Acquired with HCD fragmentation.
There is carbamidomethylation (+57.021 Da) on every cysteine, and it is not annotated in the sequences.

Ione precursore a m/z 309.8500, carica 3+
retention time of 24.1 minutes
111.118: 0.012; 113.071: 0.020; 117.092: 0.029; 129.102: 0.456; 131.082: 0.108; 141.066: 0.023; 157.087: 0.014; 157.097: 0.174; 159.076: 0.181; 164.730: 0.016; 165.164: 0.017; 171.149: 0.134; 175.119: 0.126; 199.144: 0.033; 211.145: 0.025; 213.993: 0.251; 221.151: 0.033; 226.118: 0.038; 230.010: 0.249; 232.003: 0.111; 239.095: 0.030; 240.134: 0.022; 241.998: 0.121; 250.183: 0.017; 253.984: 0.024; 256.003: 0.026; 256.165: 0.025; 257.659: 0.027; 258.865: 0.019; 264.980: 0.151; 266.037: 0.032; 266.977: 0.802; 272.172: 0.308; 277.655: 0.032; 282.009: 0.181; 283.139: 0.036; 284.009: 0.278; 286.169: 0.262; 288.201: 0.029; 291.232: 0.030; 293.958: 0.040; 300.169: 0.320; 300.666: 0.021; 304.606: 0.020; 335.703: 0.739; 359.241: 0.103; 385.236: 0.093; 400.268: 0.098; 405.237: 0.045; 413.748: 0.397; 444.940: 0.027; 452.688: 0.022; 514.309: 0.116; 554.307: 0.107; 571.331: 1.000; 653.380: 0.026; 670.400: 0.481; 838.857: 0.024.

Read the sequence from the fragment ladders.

The uncharged mass of the precursor at m/z 309.8500 (3+) is 926.528 Da.

y-ion ladder, read starting at the C-terminus, from H2O plus a proton (19.018):
y1 175.119: +156.101 = R
y2 272.172: +97.053 = P
y3 400.268: +128.096 = K
y4 514.309: +114.041 = N
y5 571.331: +57.022 = G
y6 670.400: +99.069 = V
From the final y ion to the full peptide (MH+): 257.14 = a mass that would fit A + W, or E + K, or R + T

Together the steps give [gap 257.14]VGNKPR, with each open stretch written as its mass.

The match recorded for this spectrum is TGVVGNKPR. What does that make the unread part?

Gap 257.14 -> TGV (257.138)
Peptide mass: 926.530 Da (calculated).

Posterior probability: 0.99
Fragment ions: 175.119 y_1, 272.172 y_2, 400.268 y_3, 514.309 y_4, 257.659 y_4²⁺, 571.331 y_5, 286.169 y_5²⁺, 670.400 y_6, 335.703 y_6²⁺, 385.236 y_7²⁺, 413.748 y_8²⁺, 159.076 b_2, 554.307 y_5-NH3, 277.655 y_5-NH3²⁺, 405.237 y_8-NH3²⁺, 141.066 b_2-H2O, 240.134 b_3-H2O, 131.082 a_2, 129.102 internal-GV-CO, 157.097 internal-GV, 171.149 internal-VV-CO, 199.144 internal-VV, 256.165 internal-GVV